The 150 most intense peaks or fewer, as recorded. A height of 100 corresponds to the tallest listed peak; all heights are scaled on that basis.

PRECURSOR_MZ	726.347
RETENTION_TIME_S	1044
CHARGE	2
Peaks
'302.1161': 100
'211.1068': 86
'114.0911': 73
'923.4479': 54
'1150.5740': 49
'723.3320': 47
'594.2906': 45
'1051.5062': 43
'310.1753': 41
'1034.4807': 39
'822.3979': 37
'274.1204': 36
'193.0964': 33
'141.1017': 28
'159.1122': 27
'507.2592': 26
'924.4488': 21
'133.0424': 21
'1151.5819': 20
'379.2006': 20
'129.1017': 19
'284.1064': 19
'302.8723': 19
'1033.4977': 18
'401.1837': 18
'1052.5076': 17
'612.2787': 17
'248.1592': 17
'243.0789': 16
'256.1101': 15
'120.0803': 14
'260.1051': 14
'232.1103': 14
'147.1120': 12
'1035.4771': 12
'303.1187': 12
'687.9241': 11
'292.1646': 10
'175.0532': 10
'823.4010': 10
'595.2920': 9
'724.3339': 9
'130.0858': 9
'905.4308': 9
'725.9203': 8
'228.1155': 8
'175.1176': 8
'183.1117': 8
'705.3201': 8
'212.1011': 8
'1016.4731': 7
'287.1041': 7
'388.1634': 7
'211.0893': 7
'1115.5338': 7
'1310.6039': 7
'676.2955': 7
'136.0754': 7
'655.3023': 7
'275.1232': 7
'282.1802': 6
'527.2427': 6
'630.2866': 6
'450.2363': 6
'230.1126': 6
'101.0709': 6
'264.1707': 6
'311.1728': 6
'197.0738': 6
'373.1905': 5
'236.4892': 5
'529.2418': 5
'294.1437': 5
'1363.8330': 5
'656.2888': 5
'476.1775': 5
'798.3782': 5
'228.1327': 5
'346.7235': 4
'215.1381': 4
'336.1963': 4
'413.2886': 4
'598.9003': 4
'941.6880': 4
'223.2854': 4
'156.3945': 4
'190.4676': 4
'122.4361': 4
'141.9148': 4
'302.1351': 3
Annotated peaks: 147.1120 (y1), 248.1592 (y2), 379.2006 (y3), 450.2363 (y4), 507.2592 (y5), 594.2906 (y6), 723.3320 (y7), 822.3979 (y8), 923.4479 (y9), 1051.5062 (y10), 1150.5740 (y11), 1310.6039 (y12), 302.1161 (b2), 401.1837 (b3), 529.2418 (b4), 630.2866 (b5), 129.1017 (y1-18), 130.0858 (y1-17), 705.3201 (y7-18), 905.4308 (y9-18), 1033.4977 (y10-18), 1034.4807 (y10-17), 284.1064 (b2-18), 612.2787 (b5-18), 114.0911 (a1), 274.1204 (a2), 373.1905 (a3), 212.1011 (int QT-18), 228.1327 (int VQ), 230.1126 (int QT), 232.1103 (int C[+57.0215]V-28), 260.1051 (int C[+57.0215]V), 388.1634 (int C[+57.0215]VQ), 101.0709 (imm. Q), 133.0424 (imm. C(cam)), 275.1232 (a2 isotope), 303.1187 (b2 isotope), 595.2920 (y6 isotope), 724.3339 (y7 isotope), 823.4010 (y8 isotope), 924.4488 (y9 isotope), 1035.4771 (y10-17 isotope), 1052.5076 (y10 isotope), 1151.5819 (y11 isotope)
Hits:
#1 [+42.0106]-VC[+57.0215]VQTVESGAMTK, probability 0.85
PTMs: acetylation on the N-terminus and carbamidomethylation on C2; Calculated mass: 1450.6796 Da; Explained intensity: 65%; Bonds covered: 12 of 12; From protein: Isocitrate dehydrogenase [NADP], mitochondrial (Idh2, P54071); Residues: 401-413; Protein's organism: Mus musculus; Neutral mass: 1450.679 Da

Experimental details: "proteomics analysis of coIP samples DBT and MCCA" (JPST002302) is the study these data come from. Source organism: Mus musculus. Sample details: treatment: anti-DBT antibody pull-down. The sample was digested using trypsin. Instrument = Q Exactive; fragmentation = HCD.